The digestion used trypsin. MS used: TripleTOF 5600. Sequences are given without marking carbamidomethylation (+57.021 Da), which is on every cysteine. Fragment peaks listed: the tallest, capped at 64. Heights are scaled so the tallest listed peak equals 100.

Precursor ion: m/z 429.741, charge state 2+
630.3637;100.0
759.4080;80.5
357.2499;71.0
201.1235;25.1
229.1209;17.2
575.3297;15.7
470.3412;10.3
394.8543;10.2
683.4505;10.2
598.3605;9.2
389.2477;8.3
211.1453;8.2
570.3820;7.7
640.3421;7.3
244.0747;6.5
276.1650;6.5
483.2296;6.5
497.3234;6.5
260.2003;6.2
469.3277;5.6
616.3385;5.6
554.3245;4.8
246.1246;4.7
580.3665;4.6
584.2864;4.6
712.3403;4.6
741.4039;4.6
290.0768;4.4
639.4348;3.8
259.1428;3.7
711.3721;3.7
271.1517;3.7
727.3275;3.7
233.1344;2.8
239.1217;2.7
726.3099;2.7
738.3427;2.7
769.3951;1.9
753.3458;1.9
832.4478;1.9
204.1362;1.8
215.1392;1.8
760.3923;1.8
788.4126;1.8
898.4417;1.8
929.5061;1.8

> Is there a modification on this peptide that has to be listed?
Modifications to report: none.

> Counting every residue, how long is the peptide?
Residues: 7.

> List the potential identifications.
VECIPLK
Confidence in the match: 99%
Also possible: -

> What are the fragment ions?
y(5) (630.3637) | y(6) (759.4080) | y(3) (357.2499) | a(2) (201.1235) | b(2) (229.1209) | y(4) (470.3412) | int. IP (211.1453) | y(2) (260.2003) | y(6)-H2O (741.4039)

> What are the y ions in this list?
y2, y3, y4, y5 and y6.

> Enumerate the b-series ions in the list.
b2.

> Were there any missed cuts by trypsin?
Missed sites: 0.